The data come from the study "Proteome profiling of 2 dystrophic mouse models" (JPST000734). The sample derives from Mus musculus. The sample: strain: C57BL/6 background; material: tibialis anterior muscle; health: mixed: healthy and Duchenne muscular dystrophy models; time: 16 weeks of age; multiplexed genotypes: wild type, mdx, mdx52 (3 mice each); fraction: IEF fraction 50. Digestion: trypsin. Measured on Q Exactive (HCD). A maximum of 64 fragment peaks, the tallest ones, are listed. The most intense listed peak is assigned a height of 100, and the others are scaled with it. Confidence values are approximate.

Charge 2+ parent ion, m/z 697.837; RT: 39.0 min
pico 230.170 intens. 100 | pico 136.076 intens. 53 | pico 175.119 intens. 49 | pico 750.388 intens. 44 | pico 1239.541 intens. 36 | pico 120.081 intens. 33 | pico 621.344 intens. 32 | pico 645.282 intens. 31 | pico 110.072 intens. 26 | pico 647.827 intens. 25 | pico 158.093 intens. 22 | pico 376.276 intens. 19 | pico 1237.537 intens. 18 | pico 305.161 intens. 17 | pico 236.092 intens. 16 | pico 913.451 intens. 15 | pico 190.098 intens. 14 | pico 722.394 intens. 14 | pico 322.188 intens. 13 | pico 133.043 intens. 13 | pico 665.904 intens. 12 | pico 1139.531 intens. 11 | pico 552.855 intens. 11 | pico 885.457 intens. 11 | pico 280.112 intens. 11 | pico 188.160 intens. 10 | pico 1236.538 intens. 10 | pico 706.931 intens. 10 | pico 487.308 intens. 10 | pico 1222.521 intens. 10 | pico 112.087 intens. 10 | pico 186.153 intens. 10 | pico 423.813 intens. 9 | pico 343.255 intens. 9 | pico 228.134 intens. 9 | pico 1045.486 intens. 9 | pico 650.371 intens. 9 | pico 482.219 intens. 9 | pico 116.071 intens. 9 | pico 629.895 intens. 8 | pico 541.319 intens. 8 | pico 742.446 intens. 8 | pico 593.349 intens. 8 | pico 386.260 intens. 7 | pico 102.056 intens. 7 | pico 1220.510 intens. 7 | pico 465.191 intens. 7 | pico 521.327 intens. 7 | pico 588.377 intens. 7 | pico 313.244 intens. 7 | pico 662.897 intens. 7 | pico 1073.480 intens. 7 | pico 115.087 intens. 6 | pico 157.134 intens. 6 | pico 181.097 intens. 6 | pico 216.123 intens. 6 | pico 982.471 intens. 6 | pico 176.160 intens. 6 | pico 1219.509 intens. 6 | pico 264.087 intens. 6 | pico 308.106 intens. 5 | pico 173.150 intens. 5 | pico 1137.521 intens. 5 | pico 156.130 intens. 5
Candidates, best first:
1) (+229.16)-YK(+100.02)EYC(+57.02)FR 90%
Modifications: a TMT 6/10/11-plex tag on the N-terminus, succinylation on K2 and carbamidomethylation on C5 | Elemental formula: C61[13C]4H92N13[15N]O18S | Share of listed intensity explained: 53% | Bonds covered: 5 of 6 | Protein: Titin (Ttn, A2ASS6) | Precursor neutral mass: 1393.659 Da | Order taken from the database: Y1-K2
Annotated peaks: 230.17 is intact tag, 136.08 is immonium Y, 175.12 is y1, 750.39 is b3, 120.08 is immonium F, 621.34 is b2, 645.28 is y4, 158.09 is y1-17, 305.16 is y2-17, 913.45 is b4, 722.39 is a3, 322.19 is y2, 133.04 is immonium C(cam), 885.46 is a4, 112.09 is immonium R-17, 1045.49 is a5, 482.22 is y3, 593.35 is a2, 102.06 is immonium E, 465.19 is y3-17, 1073.48 is b5